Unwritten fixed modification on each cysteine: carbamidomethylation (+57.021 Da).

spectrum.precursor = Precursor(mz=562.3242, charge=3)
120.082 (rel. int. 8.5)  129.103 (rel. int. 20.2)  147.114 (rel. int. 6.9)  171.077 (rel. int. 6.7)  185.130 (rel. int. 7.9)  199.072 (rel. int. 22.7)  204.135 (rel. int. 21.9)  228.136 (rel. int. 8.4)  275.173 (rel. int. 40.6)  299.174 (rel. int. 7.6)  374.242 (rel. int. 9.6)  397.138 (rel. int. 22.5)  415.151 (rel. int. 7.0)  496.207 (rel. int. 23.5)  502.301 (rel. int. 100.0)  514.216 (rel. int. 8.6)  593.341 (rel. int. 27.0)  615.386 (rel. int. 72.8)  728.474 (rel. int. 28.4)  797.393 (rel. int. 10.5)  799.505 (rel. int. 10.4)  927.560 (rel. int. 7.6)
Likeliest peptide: ESESVLLGAAILGAVAGK, 0.99
PTMs: none | Theoretical neutral mass: 1683.9407 Da | Mass error: +6.0 ppm | Share of listed intensity explained: 79% | Cleavages seen: 9 of 17 | Neutral mass: 1683.951 Da | Order not shown by the fragments: E1-L7, G8-A9, G13-A14
Matched peaks: 129.103 [y1-18] | 147.114 [y1] | 185.130 [AI internal] | 199.072 [b2-18] | 204.135 [y2] | 228.136 [GAV internal] | 275.173 [y3] | 299.174 [GAVA internal] | 374.242 [y4] | 415.151 [b4-18] | 502.301 [y6] | 514.216 [b5-18] | 615.386 [y7] | 728.474 [y8] | 799.505 [y9] | 927.560 [y11]

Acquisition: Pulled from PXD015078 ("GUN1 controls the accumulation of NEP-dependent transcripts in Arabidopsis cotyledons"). Species: Arabidopsis thaliana. Sample details: strain: Col-0; genotype: wild type; material: seedlings (cotyledons); treatment: lincomycin; time: 6 days after sowing; extract: soluble protein fraction. The proteins had been digested by trypsin. Acquisition instrument: Q Exactive.